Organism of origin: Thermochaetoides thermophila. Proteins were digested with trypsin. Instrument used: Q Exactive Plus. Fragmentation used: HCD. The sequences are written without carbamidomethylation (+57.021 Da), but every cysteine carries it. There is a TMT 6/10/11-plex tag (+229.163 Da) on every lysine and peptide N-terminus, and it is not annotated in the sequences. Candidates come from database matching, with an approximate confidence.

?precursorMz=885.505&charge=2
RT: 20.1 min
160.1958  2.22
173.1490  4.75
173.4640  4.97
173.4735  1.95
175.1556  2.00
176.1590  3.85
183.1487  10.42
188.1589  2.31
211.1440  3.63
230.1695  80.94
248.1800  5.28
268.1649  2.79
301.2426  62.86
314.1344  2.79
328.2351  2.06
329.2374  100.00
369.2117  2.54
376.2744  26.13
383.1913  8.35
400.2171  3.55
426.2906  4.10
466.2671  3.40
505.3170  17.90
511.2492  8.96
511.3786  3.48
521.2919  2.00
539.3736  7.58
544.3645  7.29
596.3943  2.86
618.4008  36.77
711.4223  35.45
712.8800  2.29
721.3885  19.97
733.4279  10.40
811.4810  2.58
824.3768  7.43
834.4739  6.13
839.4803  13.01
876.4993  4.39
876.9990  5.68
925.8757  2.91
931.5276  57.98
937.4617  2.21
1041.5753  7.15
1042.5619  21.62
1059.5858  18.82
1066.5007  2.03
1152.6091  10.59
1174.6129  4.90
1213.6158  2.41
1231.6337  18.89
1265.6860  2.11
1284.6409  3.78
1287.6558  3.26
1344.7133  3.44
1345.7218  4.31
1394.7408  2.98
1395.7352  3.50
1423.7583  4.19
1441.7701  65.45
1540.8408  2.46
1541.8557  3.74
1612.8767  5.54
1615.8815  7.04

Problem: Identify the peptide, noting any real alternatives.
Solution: VPIGDQPTDIEK (0.99)

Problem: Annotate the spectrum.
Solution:
| m/z | ion |
|---|---|
| 183.15 | int. PI-CO |
| 211.14 | int. PI |
| 230.17 | cleaved tag |
| 268.16 | int. PIG |
| 301.24 | a1 |
| 314.13 | int. PTD |
| 329.24 | b1 |
| 376.27 | y1 |
| 383.19 | int. PIGD |
| 426.29 | b2 |
| 466.27 | y6^2 |
| 505.32 | y2 |
| 511.25 | int. PIGDQ |
| 511.38 | a3 |
| 521.29 | y7-H2O^2 |
| 539.37 | b3 |
| 596.39 | b4 |
| 618.40 | y3 |
| 711.42 | b5 |
| 712.88 | y11-NH3^2 |
| 721.39 | y11^2 |
| 733.43 | y4 |
| 811.48 | a6 |
| 834.47 | y5 |
| 839.48 | b6 |
| 876.50 | parent-H2O^2 |
| 877.00 | parent-NH3^2 |
| 931.53 | y6 |
| 1041.58 | y7-H2O |
| 1042.56 | y7-NH3 |
| 1059.59 | y7 |
| 1152.61 | b9 |
| 1174.61 | y8 |
| 1213.62 | y9-H2O |
| 1231.63 | y9 |
| 1265.69 | b10 |
| 1344.71 | y10 |
| 1345.72 | y10+i |
| 1394.74 | b11 |
| 1395.74 | b11+i |
| 1423.76 | y11-H2O |
| 1441.77 | y11 |

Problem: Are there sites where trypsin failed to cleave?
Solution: None were missed.

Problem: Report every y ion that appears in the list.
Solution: y1, y2, y3, y4, y5, y6, y7, y8, y9, y10 and y11.

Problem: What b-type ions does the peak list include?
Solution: b1, b2, b3, b4, b5, b6, b9, b10 and b11.

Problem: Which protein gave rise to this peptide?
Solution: dynamin GTPase (CTHT_0059440, G0SER5, Chaetomium thermophilum), residues 148 to 159.